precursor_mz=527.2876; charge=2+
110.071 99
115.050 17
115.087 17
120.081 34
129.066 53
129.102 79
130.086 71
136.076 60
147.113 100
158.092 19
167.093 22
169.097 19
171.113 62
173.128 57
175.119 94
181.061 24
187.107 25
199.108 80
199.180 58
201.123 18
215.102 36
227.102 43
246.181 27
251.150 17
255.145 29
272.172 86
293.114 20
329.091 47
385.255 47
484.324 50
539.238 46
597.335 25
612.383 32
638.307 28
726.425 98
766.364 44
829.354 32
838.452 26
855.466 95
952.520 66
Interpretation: TPENQVLPR
Posterior probability: 99%
Calculated monoisotopic mass: 1052.5615 Da
Explained intensity: 42%
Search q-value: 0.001
Measured neutral mass: 1052.561 Da
Residues whose order the peaks leave open: none
Interpreted peaks: y1-NH3 158.092 | a2 171.113 | y1 175.119 | b2 199.108 | internal-PE 227.102 | y2-NH3 255.145 | y2 272.172 | y3 385.255 | y4 484.324 | y5 612.383 | y6 726.425 | y7 855.466 | y8 952.520

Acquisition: Organisms in this study: Spodoptera frugiperda and Trichoplusia ni. Experimental condition: strain: Sf21; material: cells; extract: tryptic peptides, high pH reversed-phase prefractionated; method: MaxQuant Andromeda peak list, HCD FTMS. enzyme=trypsin. Charge deconvolution was applied to those fragments whose charge was readable.